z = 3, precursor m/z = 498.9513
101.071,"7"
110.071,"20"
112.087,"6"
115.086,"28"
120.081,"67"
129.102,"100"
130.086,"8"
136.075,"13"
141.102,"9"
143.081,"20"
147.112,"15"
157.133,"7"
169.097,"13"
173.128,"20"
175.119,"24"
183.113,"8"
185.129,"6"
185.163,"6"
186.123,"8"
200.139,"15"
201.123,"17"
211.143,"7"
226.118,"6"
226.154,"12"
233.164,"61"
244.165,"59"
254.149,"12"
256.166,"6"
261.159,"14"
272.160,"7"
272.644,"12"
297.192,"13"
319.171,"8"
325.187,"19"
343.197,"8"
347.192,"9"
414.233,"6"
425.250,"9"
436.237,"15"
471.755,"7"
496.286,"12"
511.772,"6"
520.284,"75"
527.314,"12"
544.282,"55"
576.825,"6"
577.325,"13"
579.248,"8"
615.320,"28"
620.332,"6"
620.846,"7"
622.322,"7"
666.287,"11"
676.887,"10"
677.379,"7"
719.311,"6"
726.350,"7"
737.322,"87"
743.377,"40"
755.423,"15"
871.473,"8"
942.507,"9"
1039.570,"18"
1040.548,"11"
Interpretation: AALSLPAKQAPQGSR (99%)
Modifications: none
Chemical formula: C64H111N21O20
Calculated mass: 1493.8314 Da
Share of listed intensity explained: 41%
From protein: Nucleolar and coiled-body phosphoprotein 1 (NOLC1, Q14978)
Protein positions: 453-467
Taxon: Homo sapiens
Neutral mass: 1493.832 Da
Fragment annotation:
m/z 520.284: y10++
m/z 544.282: y5+
m/z 743.377: y7+
m/z 615.320: y6+
m/z 115.086: a2+
m/z 175.119: y1+
m/z 143.081: b2+
m/z 325.187: b4-H2O+
m/z 1039.570: y10+
m/z 436.237: y8++
m/z 297.192: PAK internal
m/z 254.149: ALS-H2O internal
m/z 496.286: PAKQA internal
m/z 272.644: y5++
m/z 676.887: y13++
m/z 942.507: y9+
m/z 425.250: PAKQ internal
m/z 343.197: b4+
m/z 871.473: y8+
m/z 319.171: y3+
m/z 471.755: y9++
m/z 726.350: y7-NH3+
m/z 272.160: ALS internal
m/z 101.071: imm(Q)
m/z 256.166: b3+
m/z 511.772: y10-NH3++
m/z 112.087: imm(R-NH3)
m/z 576.825: y11++

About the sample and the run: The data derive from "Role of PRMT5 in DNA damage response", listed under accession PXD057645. organism=Homo sapiens. Digestion protease: trypsin. Peptides were fragmented with HCD and the spectra were recorded on Orbitrap Exploris 240.